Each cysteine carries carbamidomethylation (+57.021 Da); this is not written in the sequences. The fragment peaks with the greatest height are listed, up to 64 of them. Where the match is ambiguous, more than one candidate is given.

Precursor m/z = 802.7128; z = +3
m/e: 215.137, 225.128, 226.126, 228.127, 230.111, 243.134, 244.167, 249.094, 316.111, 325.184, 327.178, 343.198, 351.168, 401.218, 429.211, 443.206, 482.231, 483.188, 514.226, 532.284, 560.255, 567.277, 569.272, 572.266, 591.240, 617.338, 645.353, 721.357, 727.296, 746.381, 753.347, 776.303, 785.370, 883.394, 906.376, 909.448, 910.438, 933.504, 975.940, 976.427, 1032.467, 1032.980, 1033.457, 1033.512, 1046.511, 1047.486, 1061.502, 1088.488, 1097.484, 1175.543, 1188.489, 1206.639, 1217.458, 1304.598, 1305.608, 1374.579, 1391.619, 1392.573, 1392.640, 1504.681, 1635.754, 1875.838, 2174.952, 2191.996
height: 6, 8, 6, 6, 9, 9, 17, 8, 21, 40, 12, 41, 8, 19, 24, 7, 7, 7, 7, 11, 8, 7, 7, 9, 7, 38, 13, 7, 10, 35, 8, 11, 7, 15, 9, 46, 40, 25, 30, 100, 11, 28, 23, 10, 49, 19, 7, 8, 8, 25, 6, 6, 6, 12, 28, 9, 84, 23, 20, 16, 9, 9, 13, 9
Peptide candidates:
- LTQLGEEMLSEEHYESQNIR | 0.99
Elemental formula: C101H160N28O38S | Precursor error: -0.1 ppm | Backbone bonds with an ion: 12 of 19 | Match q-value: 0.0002 | From protein: Calponin-homology (CH) domain-containing protein (GSONMT00068557001, A0A060W7P5) | Precursor neutral mass: 2405.117 Da
Peaks accounted for:
1391.619  y11
1046.511  y8
909.448  y7
343.198  b3
325.184  b3-H2O
617.338  y5
746.381  y6
975.940  y16^2+
1175.543  y9
1504.681  y12
2174.952  y18-NH3
1304.598  y10
1032.467  y17^2+
1875.838  y15-H2O
2191.996  y18
1374.579  y11-NH3
1635.754  y13
483.188  int. SEEH
215.137  b2

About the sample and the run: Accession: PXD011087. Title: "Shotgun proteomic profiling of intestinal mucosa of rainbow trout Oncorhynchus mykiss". Taxon: Oncorhynchus mykiss. The sample: material: posterior intestinal mucosa; treatment: Yersinia ruckeri biotype 2 (A7959-11) bath exposure; time: 3 days post exposure; extract: FASP tryptic digest. Proteolysis: trypsin. Spectra from TripleTOF 5600.